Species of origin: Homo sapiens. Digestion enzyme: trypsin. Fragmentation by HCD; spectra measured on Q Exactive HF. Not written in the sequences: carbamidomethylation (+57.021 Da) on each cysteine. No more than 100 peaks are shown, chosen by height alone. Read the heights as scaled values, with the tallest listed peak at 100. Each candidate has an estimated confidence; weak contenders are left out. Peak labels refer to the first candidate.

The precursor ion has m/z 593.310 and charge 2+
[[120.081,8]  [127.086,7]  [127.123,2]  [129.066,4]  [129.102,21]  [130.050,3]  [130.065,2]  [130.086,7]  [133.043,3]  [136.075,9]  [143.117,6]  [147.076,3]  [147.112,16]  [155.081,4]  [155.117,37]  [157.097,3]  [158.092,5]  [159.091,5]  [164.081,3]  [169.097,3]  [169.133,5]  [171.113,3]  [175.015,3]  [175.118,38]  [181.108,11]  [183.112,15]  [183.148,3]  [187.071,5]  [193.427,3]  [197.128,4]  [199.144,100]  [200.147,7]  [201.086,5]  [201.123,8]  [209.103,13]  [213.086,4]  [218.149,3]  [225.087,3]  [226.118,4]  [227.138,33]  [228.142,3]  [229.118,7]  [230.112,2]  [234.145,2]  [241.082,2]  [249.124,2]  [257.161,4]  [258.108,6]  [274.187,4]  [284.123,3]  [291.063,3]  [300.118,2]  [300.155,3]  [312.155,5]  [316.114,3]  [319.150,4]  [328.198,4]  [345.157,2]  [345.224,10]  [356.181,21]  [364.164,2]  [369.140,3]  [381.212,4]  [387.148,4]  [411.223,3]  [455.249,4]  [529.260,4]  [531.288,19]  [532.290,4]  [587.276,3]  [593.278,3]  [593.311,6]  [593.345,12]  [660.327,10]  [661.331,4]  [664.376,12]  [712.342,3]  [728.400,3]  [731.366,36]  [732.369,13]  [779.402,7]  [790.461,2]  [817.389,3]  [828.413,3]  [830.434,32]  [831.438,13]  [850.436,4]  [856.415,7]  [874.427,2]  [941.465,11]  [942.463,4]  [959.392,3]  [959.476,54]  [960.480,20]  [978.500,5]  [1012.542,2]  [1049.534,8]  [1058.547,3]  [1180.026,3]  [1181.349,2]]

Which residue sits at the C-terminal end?
Residue: arginine (R).

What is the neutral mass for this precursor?
1184.605 Da, found by subtracting 1.00728 from the m/z and multiplying the difference by 2.

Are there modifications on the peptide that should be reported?
Yes, this peptide carries an acetaldehyde adduct on the N-terminus.

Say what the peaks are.
y1 175.118
y2 274.187
y3 345.224
y5 531.288
y6 660.327
y7 731.366
y8 830.434
y9 959.476
y10 1058.547
b2 227.138
b3 356.181
b4 455.249
b7 712.342
y1-17 158.092
y2-17 257.161
y3-17 328.198
y9-18 941.465
a2 199.144
prec^2 593.311
int(VA-28) 143.117
int(VA) 171.113
int(EG) 187.071
int(AE) 201.086
int(VE-28) 201.123
int(VE) 229.118
int(AEG) 258.108
int(EVA) 300.155
int(EGE) 316.114
int(AEGE) 387.148
a2 iso1 200.147
b2 iso1 228.142
y5 iso1 532.290
y6 iso1 661.331
y7 iso1 732.369
y8 iso1 831.438
y9-18 iso1 942.463
y9 iso1 960.480

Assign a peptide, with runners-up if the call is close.
[Delta:H(2)C(2)]-TVEVAEGEAVR, 85%; else anything else, 15%

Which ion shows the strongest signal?
Ion: a2. m/z: 199.144. Corresponds to the first 2 residues (TV), charge 1+, minus CO.

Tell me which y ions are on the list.
y1, y2, y3, y5, y6, y7, y8, y9 and y10.

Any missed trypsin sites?
No, none.

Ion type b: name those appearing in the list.
b2, b3, b4 and b7.